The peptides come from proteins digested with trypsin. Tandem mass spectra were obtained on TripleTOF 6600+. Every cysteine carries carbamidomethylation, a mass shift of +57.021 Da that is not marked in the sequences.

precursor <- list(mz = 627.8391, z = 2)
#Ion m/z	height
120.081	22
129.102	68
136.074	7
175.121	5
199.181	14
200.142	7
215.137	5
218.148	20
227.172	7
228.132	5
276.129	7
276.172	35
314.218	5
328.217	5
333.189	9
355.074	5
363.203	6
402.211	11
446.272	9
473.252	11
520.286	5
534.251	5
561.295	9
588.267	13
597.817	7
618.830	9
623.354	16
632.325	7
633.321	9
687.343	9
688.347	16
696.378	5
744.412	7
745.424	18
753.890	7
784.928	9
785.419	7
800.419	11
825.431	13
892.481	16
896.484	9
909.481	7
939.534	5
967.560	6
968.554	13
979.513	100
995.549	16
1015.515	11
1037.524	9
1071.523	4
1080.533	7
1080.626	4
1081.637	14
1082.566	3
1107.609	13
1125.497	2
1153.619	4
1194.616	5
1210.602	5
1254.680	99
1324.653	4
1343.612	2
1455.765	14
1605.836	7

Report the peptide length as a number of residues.
11 amino acid residues.

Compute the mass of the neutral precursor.
Evaluating 2 × (m/z − 1.00728) gives 1253.664 Da.

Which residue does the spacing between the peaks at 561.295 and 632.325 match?
Between the peaks lies a gap of 71.030, matching alanine (A), for which the residue mass is 71.037.

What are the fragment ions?
* 218.148 = y2+ +AK
* 561.295 = y5+ +DLD
* 632.325 = y6+ +A
* 892.481 = y8+ +FL
* 979.513 = y9+ +S
* 1107.609 = y10+ +K
* 276.172 = b2+ +FK
* 363.203 = b3+ +S
* 623.354 = b5+ +FL
* 1037.524 = b9+
* 129.102 = y1-H2O+
* 200.142 = y2-H2O+
* 618.830 = prec-H2O++
* 1254.680 = prec+
* 120.081 = imm(F)

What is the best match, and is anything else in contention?
FKSFLADLDAK
ID confidence: 0.99
Competing matches: none

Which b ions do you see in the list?
b2, b3, b5 and b9.

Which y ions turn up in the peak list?
y2, y5, y6, y8, y9 and y10.

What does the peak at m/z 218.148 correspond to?
Identity of m/z 218.148: y2+ - the last 2 residues (AK), charge 1+.